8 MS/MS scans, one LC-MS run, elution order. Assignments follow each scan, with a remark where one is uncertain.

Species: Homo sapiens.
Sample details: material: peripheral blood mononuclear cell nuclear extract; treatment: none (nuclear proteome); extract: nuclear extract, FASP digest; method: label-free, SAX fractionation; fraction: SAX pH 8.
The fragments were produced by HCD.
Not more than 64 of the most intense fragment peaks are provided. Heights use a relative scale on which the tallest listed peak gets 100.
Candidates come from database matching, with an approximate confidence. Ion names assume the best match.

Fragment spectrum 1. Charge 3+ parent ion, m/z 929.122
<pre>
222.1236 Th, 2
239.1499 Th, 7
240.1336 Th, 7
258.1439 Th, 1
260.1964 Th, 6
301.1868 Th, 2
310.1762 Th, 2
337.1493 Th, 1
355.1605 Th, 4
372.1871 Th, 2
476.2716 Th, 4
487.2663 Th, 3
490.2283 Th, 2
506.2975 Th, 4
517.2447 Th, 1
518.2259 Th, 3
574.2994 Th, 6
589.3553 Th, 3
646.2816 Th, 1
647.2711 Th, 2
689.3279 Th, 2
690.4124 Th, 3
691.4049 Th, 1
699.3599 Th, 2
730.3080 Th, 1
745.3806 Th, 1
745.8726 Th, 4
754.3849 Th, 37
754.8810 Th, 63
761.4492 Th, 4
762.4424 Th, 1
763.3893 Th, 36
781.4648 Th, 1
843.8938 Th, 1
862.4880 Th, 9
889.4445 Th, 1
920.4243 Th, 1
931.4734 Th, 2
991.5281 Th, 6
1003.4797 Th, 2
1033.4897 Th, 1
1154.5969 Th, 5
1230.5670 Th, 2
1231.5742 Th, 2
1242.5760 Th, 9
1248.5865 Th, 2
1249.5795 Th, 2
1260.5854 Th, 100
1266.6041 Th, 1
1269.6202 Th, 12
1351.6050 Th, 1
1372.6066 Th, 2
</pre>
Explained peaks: 260.1964 y2; 476.2716 y4; 487.2663 y9-18^2+; 589.3553 y5; 699.3599 y12^2+; 754.8810 y13-18^2+; 761.4492 y7; 862.4880 y8; 991.5281 y9; 1154.5969 y10; 1269.6202 y11
Potential peptides:
* AWTDGKEAMLRQ(deam)KDYETATLSEIK, probability 50%
* AWTDGKEAMLRQKDYETATLSEIK at M+1, probability 40%

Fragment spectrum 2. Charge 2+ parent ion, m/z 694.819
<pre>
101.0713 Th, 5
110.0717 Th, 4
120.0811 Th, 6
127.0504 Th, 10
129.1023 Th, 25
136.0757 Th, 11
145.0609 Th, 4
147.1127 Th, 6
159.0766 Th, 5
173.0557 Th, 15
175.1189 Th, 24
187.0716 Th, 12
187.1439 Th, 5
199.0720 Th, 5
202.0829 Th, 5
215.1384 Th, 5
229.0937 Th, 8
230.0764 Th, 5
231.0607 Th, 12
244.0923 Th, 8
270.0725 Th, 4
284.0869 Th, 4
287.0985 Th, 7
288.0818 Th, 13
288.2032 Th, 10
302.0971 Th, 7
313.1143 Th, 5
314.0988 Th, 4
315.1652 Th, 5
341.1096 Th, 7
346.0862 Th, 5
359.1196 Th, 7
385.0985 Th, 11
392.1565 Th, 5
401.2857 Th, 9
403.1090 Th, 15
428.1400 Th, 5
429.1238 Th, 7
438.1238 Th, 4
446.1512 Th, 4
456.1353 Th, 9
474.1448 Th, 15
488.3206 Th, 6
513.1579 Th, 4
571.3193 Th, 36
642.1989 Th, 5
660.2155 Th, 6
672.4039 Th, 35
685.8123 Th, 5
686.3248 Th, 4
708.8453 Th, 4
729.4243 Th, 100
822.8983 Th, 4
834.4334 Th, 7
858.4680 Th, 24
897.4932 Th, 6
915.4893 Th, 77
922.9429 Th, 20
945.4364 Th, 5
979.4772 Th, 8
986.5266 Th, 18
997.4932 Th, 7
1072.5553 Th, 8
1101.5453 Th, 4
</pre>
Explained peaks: 145.0609 a2; 159.0766 internal-DA-28; 173.0557 b2; 175.1189 y1; 187.0716 internal-DA; 231.0607 internal-DD; 244.0923 internal-DAG; 270.0725 b3-18; 288.0818 b3; 288.2032 y2; 302.0971 internal-DDA; 346.0862 internal-DDD; 359.1196 internal-DDAG; 385.0985 b4-18; 401.2857 y3; 403.1090 b4; 446.1512 a5; 456.1353 b5-18; 474.1448 b5; 488.3206 y4; 513.1579 b6-18; 642.1989 b7-18; 660.2155 b7; 672.4039 y6; 685.8123 parent-18^2+; 729.4243 y7; 858.4680 y8; 915.4893 y9; 986.5266 y10; 1101.5453 y11
Potential peptides:
* GDDDAGEGPSSLIR, probability 99%
Elemental formula: C55H89N17O25
Bond coverage: 11 of 13
Order taken from the database: G1-D2, P9-S10

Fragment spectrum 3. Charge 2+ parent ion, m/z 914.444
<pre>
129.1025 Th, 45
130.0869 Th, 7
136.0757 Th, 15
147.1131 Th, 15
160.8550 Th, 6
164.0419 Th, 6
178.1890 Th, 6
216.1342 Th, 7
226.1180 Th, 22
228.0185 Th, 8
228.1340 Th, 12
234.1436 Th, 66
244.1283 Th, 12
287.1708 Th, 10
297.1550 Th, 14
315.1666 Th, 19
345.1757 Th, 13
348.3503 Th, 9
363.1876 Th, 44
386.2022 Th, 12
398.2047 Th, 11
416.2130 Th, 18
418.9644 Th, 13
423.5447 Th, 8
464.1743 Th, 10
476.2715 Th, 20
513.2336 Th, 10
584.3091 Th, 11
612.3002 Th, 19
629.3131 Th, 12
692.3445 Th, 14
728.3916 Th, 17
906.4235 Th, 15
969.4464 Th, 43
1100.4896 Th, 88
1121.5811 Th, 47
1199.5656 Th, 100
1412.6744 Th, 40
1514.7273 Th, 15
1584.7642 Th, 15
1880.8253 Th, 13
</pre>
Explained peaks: 129.1025 y1-18; 130.0869 y1-17; 136.0757 imm. Y; 147.1131 y1; 216.1342 a2; 226.1180 b2-18; 234.1436 y2; 244.1283 b2; 287.1708 a3; 297.1550 b3-18; 315.1666 b3; 345.1757 y3-18; 363.1876 y3; 386.2022 internal-ATNV; 398.2047 b4-18; 416.2130 b4; 476.2715 y4; 513.2336 b5-17; 692.3445 y6; 728.3916 b7; 969.4464 y8; 1100.4896 y9; 1199.5656 y10; 1412.6744 y12; 1584.7642 y14
Potential peptides:
* DKATNVVMNYSEIESK, probability 99%
Elemental formula: C77H126N20O29S
Bond coverage: 11 of 15
Order taken from the database: D1-K2, N5-V6, N9-Y10, S11-E12

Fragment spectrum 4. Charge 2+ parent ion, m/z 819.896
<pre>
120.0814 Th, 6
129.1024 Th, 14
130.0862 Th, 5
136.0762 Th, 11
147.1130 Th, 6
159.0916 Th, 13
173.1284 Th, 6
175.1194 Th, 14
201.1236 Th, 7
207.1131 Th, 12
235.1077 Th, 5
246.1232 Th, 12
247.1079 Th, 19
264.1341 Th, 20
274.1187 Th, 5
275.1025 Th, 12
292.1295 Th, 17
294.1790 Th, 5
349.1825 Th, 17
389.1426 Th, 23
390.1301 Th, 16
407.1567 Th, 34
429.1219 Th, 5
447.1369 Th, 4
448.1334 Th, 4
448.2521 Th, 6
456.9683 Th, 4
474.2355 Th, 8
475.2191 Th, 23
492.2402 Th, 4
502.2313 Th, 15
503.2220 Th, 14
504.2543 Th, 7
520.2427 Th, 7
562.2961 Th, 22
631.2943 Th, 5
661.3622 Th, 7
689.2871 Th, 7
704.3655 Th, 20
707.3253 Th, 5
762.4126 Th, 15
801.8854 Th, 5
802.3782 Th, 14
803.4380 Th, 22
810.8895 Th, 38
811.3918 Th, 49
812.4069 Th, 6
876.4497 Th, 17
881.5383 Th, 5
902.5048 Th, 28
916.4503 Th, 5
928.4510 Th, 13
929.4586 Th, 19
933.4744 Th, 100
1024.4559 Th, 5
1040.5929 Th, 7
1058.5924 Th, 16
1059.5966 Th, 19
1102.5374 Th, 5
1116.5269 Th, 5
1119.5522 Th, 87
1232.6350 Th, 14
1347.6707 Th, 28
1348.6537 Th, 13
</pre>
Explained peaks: 136.0762 imm. Y; 159.0916 imm. W; 173.1284 internal-TV-28; 175.1194 y1; 201.1236 internal-TV; 264.1341 a2; 274.1187 b2-18; 275.1025 b2-17; 292.1295 b2; 349.1825 y3; 389.1426 b3-18; 390.1301 b3-17; 407.1567 b3; 448.2521 y4; 502.2313 b4-18; 520.2427 b4; 562.2961 y5; 661.3622 y6; 689.2871 b5-17; 762.4126 y7; 810.8895 parent-18^2+; 811.3918 parent-17^2+; 876.4497 y8; 916.4503 y9-17; 933.4744 y9; 1102.5374 y10-17; 1119.5522 y10; 1232.6350 y11; 1347.6707 y12
Potential peptides:
* QYDIWGNTVNVSSR, probability 99%
Elemental formula: C71H107N21O24
Bond coverage: 11 of 13
Order taken from the database: Q1-Y2
Looks chimeric with: DSEDMGVVVSLGTGNR (2+), giving 447.1369 b4; 504.2543 y5; 704.3655 y7; 803.4380 y8; 902.5048 y9; 1058.5924 y11

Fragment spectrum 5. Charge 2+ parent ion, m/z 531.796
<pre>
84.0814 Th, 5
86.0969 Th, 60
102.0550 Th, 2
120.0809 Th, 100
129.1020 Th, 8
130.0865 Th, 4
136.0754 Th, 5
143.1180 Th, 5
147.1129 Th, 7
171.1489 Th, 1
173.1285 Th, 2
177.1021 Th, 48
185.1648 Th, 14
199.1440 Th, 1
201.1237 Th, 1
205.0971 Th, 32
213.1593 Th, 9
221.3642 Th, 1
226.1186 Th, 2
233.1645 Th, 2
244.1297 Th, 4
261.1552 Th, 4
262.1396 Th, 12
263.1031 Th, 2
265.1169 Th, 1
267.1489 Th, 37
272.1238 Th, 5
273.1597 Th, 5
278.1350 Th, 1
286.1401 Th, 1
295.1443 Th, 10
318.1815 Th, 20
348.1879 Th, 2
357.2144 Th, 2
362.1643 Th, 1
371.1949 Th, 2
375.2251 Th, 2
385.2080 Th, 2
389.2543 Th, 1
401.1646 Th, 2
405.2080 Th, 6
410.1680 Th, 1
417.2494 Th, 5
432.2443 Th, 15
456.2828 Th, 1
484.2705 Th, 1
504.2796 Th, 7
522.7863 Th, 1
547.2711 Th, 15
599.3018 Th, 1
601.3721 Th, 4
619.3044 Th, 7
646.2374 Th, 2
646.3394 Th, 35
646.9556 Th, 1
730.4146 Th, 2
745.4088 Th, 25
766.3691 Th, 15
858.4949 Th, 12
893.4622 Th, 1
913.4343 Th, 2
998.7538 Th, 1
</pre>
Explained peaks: 84.0814 imm. K-17; 86.0969 imm. L/I; 120.0809 imm. F; 129.1020 y1-18; 130.0865 y1-17; 147.1129 y1; 171.1489 internal-VV-28; 177.1021 a2; 185.1648 internal-LV-28; 199.1440 internal-VV; 205.0971 b2; 213.1593 internal-LV; 244.1297 y2-18; 262.1396 y2; 272.1238 internal-VDG; 286.1401 internal-DGI; 318.1815 b3; 357.2144 y3-18; 371.1949 internal-VVDG; 375.2251 y3; 385.2080 internal-VDGI; 389.2543 a4; 401.1646 internal-DGID; 417.2494 b4; 432.2443 y4; 522.7863 parent-18^2+; 547.2711 y5; 646.3394 y6; 745.4088 y7; 858.4949 y8
Potential peptides:
* GFLVVDGIDK, probability 99%
Elemental formula: C49H79N11O15
Bond coverage: 8 of 9
Order taken from the database: G1-F2

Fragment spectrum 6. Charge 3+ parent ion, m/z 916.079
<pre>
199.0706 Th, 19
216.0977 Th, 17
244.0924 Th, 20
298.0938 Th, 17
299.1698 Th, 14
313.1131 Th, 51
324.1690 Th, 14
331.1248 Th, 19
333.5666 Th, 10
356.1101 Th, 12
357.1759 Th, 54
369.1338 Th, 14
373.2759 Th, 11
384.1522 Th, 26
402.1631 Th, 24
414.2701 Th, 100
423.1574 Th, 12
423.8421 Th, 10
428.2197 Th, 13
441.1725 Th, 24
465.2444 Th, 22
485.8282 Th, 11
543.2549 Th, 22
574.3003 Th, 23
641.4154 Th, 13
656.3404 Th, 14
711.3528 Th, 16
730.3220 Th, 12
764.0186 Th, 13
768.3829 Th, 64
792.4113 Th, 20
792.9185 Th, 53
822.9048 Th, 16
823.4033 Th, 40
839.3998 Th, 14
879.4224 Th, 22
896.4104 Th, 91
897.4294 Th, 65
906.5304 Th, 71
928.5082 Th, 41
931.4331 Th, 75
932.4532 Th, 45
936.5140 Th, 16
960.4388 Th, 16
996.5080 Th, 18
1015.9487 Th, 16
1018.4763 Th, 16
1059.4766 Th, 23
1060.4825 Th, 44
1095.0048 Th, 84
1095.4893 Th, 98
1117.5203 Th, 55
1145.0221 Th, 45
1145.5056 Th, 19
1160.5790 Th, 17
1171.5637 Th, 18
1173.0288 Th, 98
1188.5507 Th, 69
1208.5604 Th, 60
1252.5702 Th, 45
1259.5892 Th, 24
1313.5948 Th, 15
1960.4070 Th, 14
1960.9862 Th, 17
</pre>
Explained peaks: 216.0977 a3; 244.0924 b3; 298.0938 internal-HC(cam); 299.1698 internal-AGVA; 313.1131 b4-18; 331.1248 b4; 384.1522 b5-18; 402.1631 b5; 414.2701 y4; 441.1725 b6-18; 574.3003 y5; 711.3528 y6; 768.3829 y7; 931.4331 y8; 1059.4766 y18^2+; 1095.0048 y19^2+; 1117.5203 y9; 1173.0288 y21^2+; 1188.5507 y10; 1208.5604 y22^2+; 1259.5892 y11
Potential peptides:
* N(deam)GASAGVAAQHSQC(cam)FAAWYGHC(cam)PGLK, probability 99%
Elemental formula: C119H172N36O36S2
Bond coverage: 13 of 25
Order taken from the database: N1-A3, G6-V7, A9-F15, P23-K26

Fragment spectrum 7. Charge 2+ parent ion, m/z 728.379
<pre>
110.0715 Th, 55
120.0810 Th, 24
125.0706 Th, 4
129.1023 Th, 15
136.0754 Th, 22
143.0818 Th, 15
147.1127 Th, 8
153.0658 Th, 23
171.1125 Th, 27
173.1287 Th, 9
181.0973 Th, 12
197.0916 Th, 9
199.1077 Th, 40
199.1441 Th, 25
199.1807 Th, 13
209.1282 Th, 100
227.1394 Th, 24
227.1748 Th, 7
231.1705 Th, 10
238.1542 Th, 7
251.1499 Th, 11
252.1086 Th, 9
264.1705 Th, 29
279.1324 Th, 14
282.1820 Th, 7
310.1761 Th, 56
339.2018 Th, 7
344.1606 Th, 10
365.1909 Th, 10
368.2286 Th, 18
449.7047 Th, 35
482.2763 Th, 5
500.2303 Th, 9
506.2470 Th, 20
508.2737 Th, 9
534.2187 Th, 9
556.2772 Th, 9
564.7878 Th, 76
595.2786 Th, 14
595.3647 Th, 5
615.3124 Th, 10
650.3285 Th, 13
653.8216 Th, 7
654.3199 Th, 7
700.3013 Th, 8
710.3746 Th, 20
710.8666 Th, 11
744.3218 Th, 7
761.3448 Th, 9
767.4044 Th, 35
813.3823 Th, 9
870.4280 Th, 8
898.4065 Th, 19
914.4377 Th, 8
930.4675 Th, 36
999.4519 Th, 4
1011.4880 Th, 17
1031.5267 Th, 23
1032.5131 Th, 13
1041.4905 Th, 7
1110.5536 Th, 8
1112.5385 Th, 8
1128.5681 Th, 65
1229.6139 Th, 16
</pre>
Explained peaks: 110.0715 imm. H; 136.0754 imm. Y; 171.1125 internal-TP-28; 181.0973 internal-TP-18; 199.1077 internal-TP; 199.1441 a2; 209.1282 b2-18; 227.1394 b2; 231.1705 y2; 251.1499 internal-HL; 252.1086 internal-NH; 310.1761 b3-18; 365.1909 internal-LNH; 368.2286 y3; 482.2763 y4; 508.2737 b5-18; 534.2187 internal-PTYGD; 556.2772 y10-17^2+; 564.7878 y10^2+; 615.3124 y11^2+; 767.4044 y7; 930.4675 y8; 1110.5536 y10-18; 1128.5681 y10; 1229.6139 y11
Potential peptides:
* (ac)-LATPTYGDLNHLV, probability 99%
Elemental formula: C66H102N16O21
Bond coverage: 7 of 12
Order taken from the database: L1-A2, P4-T5, G7-L9, L12-V13

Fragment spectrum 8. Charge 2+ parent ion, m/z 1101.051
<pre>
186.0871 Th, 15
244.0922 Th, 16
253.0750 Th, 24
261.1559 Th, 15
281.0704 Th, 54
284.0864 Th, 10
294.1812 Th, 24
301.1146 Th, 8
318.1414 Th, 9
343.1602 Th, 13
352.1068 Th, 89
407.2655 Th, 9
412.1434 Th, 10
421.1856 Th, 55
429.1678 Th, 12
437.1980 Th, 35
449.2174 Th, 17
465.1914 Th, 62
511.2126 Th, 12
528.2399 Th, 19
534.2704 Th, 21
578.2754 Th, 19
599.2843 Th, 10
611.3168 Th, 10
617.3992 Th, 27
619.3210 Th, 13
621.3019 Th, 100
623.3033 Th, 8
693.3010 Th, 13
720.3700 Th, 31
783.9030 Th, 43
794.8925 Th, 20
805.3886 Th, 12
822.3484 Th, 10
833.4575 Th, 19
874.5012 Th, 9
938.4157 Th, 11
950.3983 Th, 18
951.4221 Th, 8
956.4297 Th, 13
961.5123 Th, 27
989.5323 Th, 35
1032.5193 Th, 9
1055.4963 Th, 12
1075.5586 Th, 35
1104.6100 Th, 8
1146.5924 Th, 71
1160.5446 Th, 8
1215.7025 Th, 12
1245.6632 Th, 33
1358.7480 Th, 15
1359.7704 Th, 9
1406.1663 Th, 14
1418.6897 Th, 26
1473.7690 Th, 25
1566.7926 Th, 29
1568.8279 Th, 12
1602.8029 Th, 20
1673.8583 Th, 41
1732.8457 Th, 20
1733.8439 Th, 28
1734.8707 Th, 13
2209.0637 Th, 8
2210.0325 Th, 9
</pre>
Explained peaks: 186.0871 b2; 244.0922 internal-QD; 261.1559 y2; 284.0864 b3-17; 301.1146 b3; 343.1602 internal-DQV; 412.1434 b4-17; 421.1856 y3; 429.1678 b4; 511.2126 b5-17; 528.2399 b5; 534.2704 y4; 599.2843 b6; 621.3019 y5; 720.3700 y6; 833.4575 y7; 938.4157 b9-18; 956.4297 b9; 961.5123 y9; 1055.4963 b10; 1075.5586 y10; 1146.5924 y11; 1245.6632 y12; 1358.7480 y13; 1473.7690 y14; 1602.8029 y15; 1673.8583 y16
Potential peptides:
* GQDQVAEDLVANGALVSIC(cam)NK, probability 99%
Elemental formula: C91H153N27O34S
Bond coverage: 17 of 20
Order taken from the database: G1-Q2, G13-A14, N20-K21